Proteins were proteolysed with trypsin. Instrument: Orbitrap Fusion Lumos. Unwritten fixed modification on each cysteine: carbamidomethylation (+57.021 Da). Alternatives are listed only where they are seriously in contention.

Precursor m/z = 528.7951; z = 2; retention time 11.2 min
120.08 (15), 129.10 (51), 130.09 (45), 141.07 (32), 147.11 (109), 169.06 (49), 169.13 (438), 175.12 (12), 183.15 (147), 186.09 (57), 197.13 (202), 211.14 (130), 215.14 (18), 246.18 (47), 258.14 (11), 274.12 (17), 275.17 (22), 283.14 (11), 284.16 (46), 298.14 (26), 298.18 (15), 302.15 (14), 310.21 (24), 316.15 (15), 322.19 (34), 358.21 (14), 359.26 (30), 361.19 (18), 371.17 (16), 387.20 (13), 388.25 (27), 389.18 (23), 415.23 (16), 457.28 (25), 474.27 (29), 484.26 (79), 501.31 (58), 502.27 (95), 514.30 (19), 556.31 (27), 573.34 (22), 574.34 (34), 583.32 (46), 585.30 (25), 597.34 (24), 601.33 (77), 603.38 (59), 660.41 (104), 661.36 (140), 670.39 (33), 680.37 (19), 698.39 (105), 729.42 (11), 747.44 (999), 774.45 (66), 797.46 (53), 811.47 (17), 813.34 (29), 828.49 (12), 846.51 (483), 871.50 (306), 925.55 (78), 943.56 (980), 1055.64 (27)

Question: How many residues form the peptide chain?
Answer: 9 residues.

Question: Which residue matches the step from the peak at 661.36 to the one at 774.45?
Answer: A residue mass of 113.08, that of leucine or isoleucine (L/I), matches the observed gap of 113.09.

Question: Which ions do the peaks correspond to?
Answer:
147.11  y1 +K
275.17  y2 +Q
388.25  y3 +I
574.34  y4 +W
661.36  y5 +S
774.45  y6 +L
871.50  y7 +P
186.09  b2 +AN
283.14  b3 +P
129.10  y1-H2O
130.09  y1-NH3
258.14  y2-NH3
169.06  b2-NH3

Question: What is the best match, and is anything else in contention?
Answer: ANPLSWIQK (confident, 99%)

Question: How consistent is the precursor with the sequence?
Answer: theoretical_mz=528.7955; error=-0.7 ppm.

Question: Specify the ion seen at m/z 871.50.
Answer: Assignment for m/z 871.50: y7, i.e. the last 7 residues (PLSWIQK), charge 1+.

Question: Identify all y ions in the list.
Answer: y1, y2, y3, y4, y5, y6 and y7.